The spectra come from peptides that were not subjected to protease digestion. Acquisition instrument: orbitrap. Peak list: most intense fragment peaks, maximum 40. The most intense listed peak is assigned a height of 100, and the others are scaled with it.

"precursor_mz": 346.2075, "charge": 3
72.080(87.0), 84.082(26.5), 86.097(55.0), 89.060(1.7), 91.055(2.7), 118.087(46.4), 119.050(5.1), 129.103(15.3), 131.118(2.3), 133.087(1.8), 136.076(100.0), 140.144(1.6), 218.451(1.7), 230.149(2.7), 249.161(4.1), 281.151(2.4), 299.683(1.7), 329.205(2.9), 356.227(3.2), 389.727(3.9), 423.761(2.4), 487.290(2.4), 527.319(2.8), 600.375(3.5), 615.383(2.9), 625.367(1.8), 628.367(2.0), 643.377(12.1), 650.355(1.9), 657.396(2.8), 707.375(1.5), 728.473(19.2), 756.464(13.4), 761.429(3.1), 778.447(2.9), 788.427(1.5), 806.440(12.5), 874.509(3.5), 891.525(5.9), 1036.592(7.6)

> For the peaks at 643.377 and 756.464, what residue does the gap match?
The interval measures 113.087 and matches leucine or isoleucine (L/I), residue mass 113.084.

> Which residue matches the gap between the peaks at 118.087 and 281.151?
Peak-to-peak difference 163.064; matches tyrosine (Y), residue mass 163.063.

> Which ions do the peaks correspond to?
118.087 is y1 | 281.151 is y2 | 230.149 is b2 | 487.290 is b4 | 643.377 is b6 | 756.464 is b7 | 625.367 is b6-H2O | 615.383 is a6 | 728.473 is a7 | 72.080 is imm(V) | 84.082 is imm(K-NH3) | 86.097 is imm(L/I) | 136.076 is imm(Y)

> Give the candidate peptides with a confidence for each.
- KTKEGVLYV (secure, 99%)

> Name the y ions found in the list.
y1 and y2.

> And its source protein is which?
Alpha-synuclein (SNCA, P37840), residues 32 to 40 (shared; other genes: 1).